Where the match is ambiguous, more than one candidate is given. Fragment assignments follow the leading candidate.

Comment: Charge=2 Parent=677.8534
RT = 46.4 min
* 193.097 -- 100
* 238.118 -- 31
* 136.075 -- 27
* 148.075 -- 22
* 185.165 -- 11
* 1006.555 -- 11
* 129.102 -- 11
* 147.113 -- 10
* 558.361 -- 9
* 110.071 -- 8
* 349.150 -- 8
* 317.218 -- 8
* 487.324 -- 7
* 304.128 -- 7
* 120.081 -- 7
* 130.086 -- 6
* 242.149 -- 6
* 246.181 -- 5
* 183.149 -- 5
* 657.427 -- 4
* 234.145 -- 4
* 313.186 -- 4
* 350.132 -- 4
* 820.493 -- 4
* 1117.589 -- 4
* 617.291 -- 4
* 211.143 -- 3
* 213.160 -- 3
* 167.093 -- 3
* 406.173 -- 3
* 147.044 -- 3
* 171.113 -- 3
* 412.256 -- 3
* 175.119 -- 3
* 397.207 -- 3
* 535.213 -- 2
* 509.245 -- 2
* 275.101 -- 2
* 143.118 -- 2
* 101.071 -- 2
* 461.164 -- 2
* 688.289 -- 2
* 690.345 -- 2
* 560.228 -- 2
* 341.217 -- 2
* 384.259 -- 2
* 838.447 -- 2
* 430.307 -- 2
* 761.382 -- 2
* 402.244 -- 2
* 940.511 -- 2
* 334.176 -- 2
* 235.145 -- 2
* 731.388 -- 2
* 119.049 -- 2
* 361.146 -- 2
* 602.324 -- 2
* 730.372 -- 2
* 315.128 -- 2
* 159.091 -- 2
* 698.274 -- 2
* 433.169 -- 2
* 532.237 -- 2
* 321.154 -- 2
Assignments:
  147.113 y1 +K
  246.181 y2 +V
  317.218 y3 +A
  487.324 y5 +GL
  558.361 y6 +A
  657.427 y7 +V
  820.493 y8 +Y
  1006.555 y10 +GE
  349.150 b2 +(+57.02)-YQ
  406.173 b3 +G
  535.213 b4 +E
  698.274 b5 +Y
  129.102 y1-H2O
  130.086 y1-NH3
  1117.589 y11-NH3
  193.097 a1
  321.154 a2
  143.118 int VA-CO
  171.113 int VA
  242.149 int AGL
  313.186 int AGLA
  315.128 int QGE
  334.176 int YVA
  341.217 int VAGL
  350.132 int GEY
  101.071 Q immonium
  136.075 Y immonium
Call: (+57.02)-YQGEYVAGLAVK - 0.75; alternatively anything else - 0.25

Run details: The biological source of the sample is Escherichia coli. For digestion, trypsin was used. Precursors were fragmented using HCD; instrument: Q Exactive.